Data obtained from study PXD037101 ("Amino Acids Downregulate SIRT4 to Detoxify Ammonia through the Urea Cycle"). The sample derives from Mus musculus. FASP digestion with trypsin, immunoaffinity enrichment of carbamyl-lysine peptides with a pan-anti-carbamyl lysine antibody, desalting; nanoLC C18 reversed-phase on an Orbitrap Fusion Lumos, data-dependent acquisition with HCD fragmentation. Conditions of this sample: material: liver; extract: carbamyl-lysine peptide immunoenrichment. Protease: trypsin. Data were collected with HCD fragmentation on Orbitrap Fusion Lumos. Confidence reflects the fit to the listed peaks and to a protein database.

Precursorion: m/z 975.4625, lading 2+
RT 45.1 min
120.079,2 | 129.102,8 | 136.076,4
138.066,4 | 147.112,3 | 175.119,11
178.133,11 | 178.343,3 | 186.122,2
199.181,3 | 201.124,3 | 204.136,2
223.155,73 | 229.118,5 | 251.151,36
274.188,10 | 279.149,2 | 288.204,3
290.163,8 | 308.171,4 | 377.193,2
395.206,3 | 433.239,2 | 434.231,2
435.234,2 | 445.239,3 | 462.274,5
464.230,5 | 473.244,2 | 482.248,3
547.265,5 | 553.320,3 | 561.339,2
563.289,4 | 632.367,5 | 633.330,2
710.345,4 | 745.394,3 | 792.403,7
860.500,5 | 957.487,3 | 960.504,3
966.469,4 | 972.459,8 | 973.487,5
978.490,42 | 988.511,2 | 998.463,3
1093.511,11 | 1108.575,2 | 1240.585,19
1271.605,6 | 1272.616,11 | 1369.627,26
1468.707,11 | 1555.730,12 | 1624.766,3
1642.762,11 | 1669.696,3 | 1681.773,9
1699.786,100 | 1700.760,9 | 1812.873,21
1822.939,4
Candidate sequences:
1) HIGSSVEFDWC[Carbamidomethyl]AVSSIR: 99%
Matched intensity: 79% | Bond coverage: 15 of 16 | From protein: Carbamoyl-phosphate synthase [ammonia], mitochondrial (Cps1, Q8C196) | Residues: 985-1001 | Precursor neutral mass: 1948.910 Da | Specificity: one end was not made by the enzyme | Stretches of unproven order: none
Peak identities:
120.079,2 "immonium F" | 129.102,8 "?" | 136.076,4 "?"
138.066,4 "?" | 147.112,3 "?" | 175.119,11 "y1"
178.133,11 "?" | 178.343,3 "?" | 186.122,2 "?"
199.181,3 "?" | 201.124,3 "SI internal" | 204.136,2 "?"
223.155,73 "a2" | 229.118,5 "VE internal" | 251.151,36 "b2"
274.188,10 "?" | 279.149,2 "?" | 288.204,3 "y2"
290.163,8 "b3-H2O" | 308.171,4 "b3" | 377.193,2 "b4-H2O"
395.206,3 "b4" | 433.239,2 "?" | 434.231,2 "?"
435.234,2 "?" | 445.239,3 "y4-NH3" | 462.274,5 "y4"
464.230,5 "b5-H2O" | 473.244,2 "?" | 482.248,3 "b5"
547.265,5 "y9++" | 553.320,3 "?" | 561.339,2 "y5"
563.289,4 "b6-H2O" | 632.367,5 "y6" | 633.330,2 "?"
710.345,4 "b7" | 745.394,3 "?" | 792.403,7 "y7"
860.500,5 "?" | 957.487,3 "?" | 960.504,3 "?"
966.469,4 "parent-H2O++" | 972.459,8 "b9" | 973.487,5 "?"
978.490,42 "y8" | 988.511,2 "?" | 998.463,3 "?"
1093.511,11 "y9" | 1108.575,2 "?" | 1240.585,19 "y10"
1271.605,6 "?" | 1272.616,11 "?" | 1369.627,26 "y11"
1468.707,11 "y12" | 1555.730,12 "y13" | 1624.766,3 "y14-H2O"
1642.762,11 "y14" | 1669.696,3 "?" | 1681.773,9 "y15-H2O"
1699.786,100 "y15" | 1700.760,9 "?" | 1812.873,21 "y16"
1822.939,4 "?"